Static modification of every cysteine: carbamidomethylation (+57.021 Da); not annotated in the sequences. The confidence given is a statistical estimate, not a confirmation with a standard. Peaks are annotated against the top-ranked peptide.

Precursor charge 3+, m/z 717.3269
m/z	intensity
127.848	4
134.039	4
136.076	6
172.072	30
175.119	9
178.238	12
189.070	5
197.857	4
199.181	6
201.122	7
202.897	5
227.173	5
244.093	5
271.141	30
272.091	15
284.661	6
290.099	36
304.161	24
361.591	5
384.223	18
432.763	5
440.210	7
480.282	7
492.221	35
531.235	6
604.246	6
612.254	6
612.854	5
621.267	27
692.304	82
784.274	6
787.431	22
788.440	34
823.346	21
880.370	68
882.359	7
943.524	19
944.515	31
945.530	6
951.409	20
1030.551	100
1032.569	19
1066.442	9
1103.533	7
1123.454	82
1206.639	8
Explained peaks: 175.119 [y1] | 304.161 [y2] | 492.221 [y4] | 621.267 [y5] | 692.304 [y6] | 823.346 [y7] | 880.370 [y8] | 951.409 [y9] | 1066.442 [y10] | 1123.454 [y11] | 172.072 [b2] | 271.141 [b3] | 384.223 [b4] | 604.246 [y5-17] | 480.282 [b5-17] | 189.070 [internal MG] | 244.093 [internal GDA]
Potential peptides:
1. GNVLLMGDNIGDAGMAEGMER - 99%
Theoretical neutral mass: 2148.9602 Da
Mass error: -0.6 ppm
Backbone bonds with an ion: 13 of 20

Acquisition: The study covers Spodoptera frugiperda and Trichoplusia ni. Sample conditions: strain: High Five; material: cells; extract: tryptic peptides, high pH reversed-phase prefractionated; method: MaxQuant Andromeda peak list, HCD FTMS. The protease here was trypsin. Fragment m/z values are singly charged equivalents where a charge could be assigned, and as recorded otherwise.